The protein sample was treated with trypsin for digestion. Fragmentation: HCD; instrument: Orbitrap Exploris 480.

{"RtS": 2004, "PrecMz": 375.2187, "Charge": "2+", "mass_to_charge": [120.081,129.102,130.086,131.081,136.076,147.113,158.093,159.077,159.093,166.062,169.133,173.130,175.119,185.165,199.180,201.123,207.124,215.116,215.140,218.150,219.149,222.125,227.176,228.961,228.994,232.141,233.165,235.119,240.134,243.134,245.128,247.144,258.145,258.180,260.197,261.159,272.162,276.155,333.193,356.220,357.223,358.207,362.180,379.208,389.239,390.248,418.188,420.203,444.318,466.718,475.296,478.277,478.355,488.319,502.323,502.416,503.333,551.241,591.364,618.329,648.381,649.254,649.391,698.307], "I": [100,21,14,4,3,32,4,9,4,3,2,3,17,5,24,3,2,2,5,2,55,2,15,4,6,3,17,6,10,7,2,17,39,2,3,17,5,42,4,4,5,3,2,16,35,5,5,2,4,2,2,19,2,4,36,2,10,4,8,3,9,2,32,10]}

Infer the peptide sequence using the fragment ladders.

The 2+ precursor ion, m/z 375.2187, has neutral mass 748.423 Da.

y-ion series, C-terminus onward, starting at 19.018 (water plus a proton):
y1 175.119: +156.101 = R
y2 232.141: +57.022 = G
y3 379.208: +147.067 = F
y4 478.277: +99.069 = V
y5 591.364: +113.087 = L/I
y6 648.381: +57.017 = G
Remaining mass between the last y ion and MH+: 101.05 = T

b ions in order from the N-terminus, measured from a proton (1.007):
b2 159.077: +158.070 = a gap that may be A + S, or G + T (this step gives no order)
b3 272.162: +113.085 = L/I

This spectrum was matched to TGLVFGR, which has a computed mass of 748.423 Da. The masses do not tell L from I, so that choice is not read from the ladders.

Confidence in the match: 99%
Peak identities: 120.081 = imm(F), 131.081 = a2, 158.093 = y1-NH3, 159.077 = b2, 175.119 = y1, 215.116 = y2-NH3, 232.141 = y2, 272.162 = b3, 362.180 = y3-NH3, 379.208 = y3, 478.277 = y4, 591.364 = y5, 648.381 = y6